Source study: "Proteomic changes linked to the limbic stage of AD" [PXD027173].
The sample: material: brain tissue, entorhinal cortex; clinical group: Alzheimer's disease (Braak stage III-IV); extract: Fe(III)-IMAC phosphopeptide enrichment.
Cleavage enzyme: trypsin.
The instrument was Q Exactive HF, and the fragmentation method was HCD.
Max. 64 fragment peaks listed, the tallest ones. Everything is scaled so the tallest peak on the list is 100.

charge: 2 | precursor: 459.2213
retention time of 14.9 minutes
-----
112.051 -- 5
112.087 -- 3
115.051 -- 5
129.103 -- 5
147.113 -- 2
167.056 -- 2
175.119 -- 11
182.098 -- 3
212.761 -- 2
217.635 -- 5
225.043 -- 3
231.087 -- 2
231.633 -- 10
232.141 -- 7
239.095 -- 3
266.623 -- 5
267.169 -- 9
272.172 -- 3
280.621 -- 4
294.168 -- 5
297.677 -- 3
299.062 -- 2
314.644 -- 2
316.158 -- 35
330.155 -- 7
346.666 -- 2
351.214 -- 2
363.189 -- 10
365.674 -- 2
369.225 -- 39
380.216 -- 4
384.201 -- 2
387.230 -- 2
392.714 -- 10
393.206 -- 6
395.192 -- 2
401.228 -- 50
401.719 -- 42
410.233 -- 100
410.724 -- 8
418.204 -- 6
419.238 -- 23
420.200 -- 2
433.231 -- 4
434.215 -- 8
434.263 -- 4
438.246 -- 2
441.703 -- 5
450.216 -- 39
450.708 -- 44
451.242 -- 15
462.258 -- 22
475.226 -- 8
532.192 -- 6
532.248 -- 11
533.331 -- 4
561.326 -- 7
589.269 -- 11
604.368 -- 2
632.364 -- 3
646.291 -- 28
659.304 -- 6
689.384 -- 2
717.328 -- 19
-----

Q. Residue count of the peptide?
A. 7 residues in total.

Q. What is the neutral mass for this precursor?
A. The expression (m/z − 1.00728) × 2 evaluates to 916.428 Da.

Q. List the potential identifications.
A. QPRS[+79.9663]PPR [very strong]

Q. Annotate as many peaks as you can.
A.
  410.233 prec-H3PO4 2+
  450.708 prec-NH3 2+
  369.225 y3
  450.216 prec-H2O 2+
  451.242 b4-H3PO4
  175.119 y1
  532.192 b4-NH3
  297.677 y5-H3PO4 2+
  112.087 R-NH3 immonium
  272.172 y2
  346.666 y5 2+
  395.192 y6 2+
  351.214 y3-H2O
  438.246 y4-H3PO4

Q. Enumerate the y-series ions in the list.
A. y1, y2, y3, y5 and y6.

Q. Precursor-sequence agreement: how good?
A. m/z calculated: 459.2213. Resulting error: 0.0 ppm.

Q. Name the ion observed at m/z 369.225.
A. The m/z 369.225 peak is y3, meaning the last 3 residues (PPR), charge 1+.

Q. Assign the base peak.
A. m/z 410.233 is labelled prec-H3PO4 2+, which refers to the whole peptide after loss of phosphoric acid.